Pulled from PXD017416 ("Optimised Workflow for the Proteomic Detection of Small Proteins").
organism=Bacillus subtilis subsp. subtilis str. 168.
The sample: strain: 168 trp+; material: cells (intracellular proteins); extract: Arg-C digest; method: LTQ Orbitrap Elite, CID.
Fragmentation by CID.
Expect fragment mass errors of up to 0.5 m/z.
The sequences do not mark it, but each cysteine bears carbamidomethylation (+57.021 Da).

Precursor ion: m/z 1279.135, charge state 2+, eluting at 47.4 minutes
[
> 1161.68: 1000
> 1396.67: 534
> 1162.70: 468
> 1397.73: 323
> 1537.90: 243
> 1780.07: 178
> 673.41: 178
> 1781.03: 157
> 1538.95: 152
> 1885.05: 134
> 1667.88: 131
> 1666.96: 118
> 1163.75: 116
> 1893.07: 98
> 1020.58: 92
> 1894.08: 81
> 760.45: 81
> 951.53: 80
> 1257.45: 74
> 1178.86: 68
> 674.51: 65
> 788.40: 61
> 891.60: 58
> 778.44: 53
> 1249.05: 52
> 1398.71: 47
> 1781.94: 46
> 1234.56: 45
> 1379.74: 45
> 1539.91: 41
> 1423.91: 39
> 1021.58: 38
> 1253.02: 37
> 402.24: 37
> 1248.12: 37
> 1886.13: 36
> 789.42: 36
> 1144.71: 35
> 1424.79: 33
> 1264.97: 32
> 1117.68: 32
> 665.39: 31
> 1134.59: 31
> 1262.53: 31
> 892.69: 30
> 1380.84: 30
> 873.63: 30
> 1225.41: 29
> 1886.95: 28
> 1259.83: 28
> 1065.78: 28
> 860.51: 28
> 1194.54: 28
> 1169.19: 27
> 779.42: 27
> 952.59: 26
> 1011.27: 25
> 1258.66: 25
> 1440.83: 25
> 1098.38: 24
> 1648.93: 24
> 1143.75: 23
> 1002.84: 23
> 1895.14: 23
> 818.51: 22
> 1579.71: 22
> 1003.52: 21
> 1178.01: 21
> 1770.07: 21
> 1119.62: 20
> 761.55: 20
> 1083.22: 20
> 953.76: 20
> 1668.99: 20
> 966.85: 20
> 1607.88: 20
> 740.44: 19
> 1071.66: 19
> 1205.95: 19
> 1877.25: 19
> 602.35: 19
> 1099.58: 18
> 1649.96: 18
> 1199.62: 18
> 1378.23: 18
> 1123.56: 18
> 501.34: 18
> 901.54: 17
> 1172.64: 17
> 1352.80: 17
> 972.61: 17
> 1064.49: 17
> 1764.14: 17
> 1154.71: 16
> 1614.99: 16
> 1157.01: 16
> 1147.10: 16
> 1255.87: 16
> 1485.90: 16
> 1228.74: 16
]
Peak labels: 402.24 [y3], 665.39 [b6], 673.41 [y6], 674.51 [y6 isotope], 760.45 [b7-18], 778.44 [b7], 779.42 [b7 isotope], 788.40 [y7], 789.42 [y7 isotope], 873.63 [b8-18], 891.60 [b8], 892.69 [b8 isotope], 951.53 [y8], 952.59 [y8 isotope], 1003.52 [b9-17], 1011.27 [y17^2], 1020.58 [b9], 1021.58 [b9 isotope], 1098.38 [y19^2], 1117.68 [b10-17], 1134.59 [b10], 1143.75 [y10-18], 1144.71 [y10-17], 1161.68 [y10], 1162.70 [y10 isotope], 1259.83 [y11-17], 1379.74 [b12-17], 1380.84 [b12-17 isotope], 1396.67 [b12], 1397.73 [b12 isotope], 1423.91 [y12], 1424.79 [y12 isotope], 1537.90 [y13], 1538.95 [y13 isotope], 1648.93 [y14-18], 1649.96 [y14-18 isotope], 1666.96 [y14], 1667.88 [y14 isotope], 1770.07 [b15], 1780.07 [y15], 1781.03 [y15 isotope], 1885.05 [b16], 1886.13 [b16 isotope], 1893.07 [y16], 1894.08 [y16 isotope]
Peptide matches:
  TTCSSKILENFDPIYDATVVQR	confident
Mods: only the fixed ones; Intensity explained: 77%; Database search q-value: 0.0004; From protein: Glutamyl-tRNA(Gln) amidotransferase subunit A (gatA, O06491); Species: Bacillus subtilis; Neutral mass: 2556.255 Da; Order taken from the database: T1-C3, F11-D12, P13-I14, A17-V19, V20-R22